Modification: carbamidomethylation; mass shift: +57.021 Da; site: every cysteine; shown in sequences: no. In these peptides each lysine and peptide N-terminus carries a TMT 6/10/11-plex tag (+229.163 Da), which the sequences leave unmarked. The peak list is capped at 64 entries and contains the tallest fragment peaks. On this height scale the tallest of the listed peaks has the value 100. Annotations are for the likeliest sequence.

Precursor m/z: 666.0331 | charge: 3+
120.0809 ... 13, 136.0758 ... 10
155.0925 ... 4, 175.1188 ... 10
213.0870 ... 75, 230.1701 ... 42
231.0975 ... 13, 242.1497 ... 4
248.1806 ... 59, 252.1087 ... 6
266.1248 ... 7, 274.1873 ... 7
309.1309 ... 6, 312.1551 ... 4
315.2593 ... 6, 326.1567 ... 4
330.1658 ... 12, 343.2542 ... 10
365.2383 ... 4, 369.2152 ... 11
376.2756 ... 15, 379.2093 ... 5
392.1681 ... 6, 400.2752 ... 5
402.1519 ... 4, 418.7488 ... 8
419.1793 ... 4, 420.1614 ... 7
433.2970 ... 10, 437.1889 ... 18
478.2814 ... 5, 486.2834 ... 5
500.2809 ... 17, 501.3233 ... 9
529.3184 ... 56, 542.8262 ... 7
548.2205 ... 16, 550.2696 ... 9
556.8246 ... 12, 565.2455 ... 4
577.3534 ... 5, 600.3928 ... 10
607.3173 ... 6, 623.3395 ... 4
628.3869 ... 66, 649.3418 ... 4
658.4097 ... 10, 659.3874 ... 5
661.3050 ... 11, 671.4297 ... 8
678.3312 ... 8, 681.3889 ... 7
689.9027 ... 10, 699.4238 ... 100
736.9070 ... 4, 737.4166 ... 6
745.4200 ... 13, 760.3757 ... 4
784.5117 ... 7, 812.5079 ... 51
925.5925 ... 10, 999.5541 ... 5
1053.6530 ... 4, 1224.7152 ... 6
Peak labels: 343.2542 b(1) +L | 400.2752 b(2) +G | 529.3184 b(3) +E | 628.3869 b(4) +V | 699.4238 b(5) +A | 812.5079 b(6) +L | 925.5925 b(7) +L | 1053.6530 b(8) +Q | 1224.7152 b(10) +GN | 681.3889 b(11)^2 +H | 745.4200 b(12)^2 +Q | 231.0975 y(2)-CH4SO | 330.1658 y(3)-CH4SO | 736.9070 b(12)-NH3^2 | 315.2593 a(1) | 501.3233 a(3) | 600.3928 a(4) | 671.4297 a(5) | 784.5117 a(6) | 309.1309 GNH internal | 379.2093 HQI internal | 437.1889 QGNH internal | 230.1701 cleaved tag
Best hit: LGEVALLQGNHQIVEM[+15.9949]
P(correct): 90%
Close rivals: none in contention
Modified residues: oxidation on M16
Chemical formula: C84[13C]4H147N22[15N]O27S
Calculated monoisotopic mass: 1995.0662 Da
Bond coverage: 11 of 15
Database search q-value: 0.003
Protein match: Coatomer subunit alpha (COPA, P53621)
Position in protein: 677-692
Species: Homo sapiens
Residues whose order the peaks leave open: G9-N10, I13-M16

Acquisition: The sample analysed here came from Homo sapiens. Sample details: material: lung tissue; clinical group: never-smoker lung adenocarcinoma without EGFR or ALK alteration; extract: tryptic peptides, high-pH reversed-phase fraction, global proteome; fraction: 1. Digestion: trypsin. Tandem mass spectra were obtained on Q Exactive by means of HCD fragmentation.